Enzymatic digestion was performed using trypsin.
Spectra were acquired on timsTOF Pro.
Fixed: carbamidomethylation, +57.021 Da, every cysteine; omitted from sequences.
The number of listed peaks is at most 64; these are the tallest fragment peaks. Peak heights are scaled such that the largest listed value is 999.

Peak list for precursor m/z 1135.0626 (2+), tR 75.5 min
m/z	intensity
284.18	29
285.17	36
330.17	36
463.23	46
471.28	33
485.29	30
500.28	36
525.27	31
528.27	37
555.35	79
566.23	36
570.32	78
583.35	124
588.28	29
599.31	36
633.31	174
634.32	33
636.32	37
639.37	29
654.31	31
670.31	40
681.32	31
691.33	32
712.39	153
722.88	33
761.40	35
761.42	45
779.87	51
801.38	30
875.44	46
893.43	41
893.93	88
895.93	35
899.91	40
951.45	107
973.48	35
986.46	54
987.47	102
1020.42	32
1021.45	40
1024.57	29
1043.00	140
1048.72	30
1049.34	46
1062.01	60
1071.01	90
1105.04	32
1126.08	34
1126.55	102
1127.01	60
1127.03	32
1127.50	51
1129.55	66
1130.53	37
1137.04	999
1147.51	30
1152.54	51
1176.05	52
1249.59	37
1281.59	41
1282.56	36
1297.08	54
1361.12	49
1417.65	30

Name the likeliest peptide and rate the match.
AILADVEYLEFEDKYWHK (confident)

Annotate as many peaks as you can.
| m/z | ion |
|---|---|
| 284.18 | y2 |
| 633.31 | y4 |
| 761.40 | y5 |
| 1152.54 | y8 |
| 1281.59 | y9 |
| 893.43 | y13 2+ |
| 986.46 | y15 2+ |
| 1043.00 | y16 2+ |
| 583.35 | b6 |
| 712.39 | b7 |
| 875.44 | b8 |
| 1062.01 | b17 2+ |
| 987.47 | y7-H2O |
| 555.35 | a6 |
| 1126.08 | precursor-H2O 2+ |
| 1126.55 | precursor-NH3 2+ |
| 893.93 | y13 2+ isotope |

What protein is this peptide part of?
LIM zinc-binding domain-containing protein (EDS130_LOCUS18986, A0A816AB07, Adineta ricciae), residues 131 to 148; number of other genes with the same peptide: 4.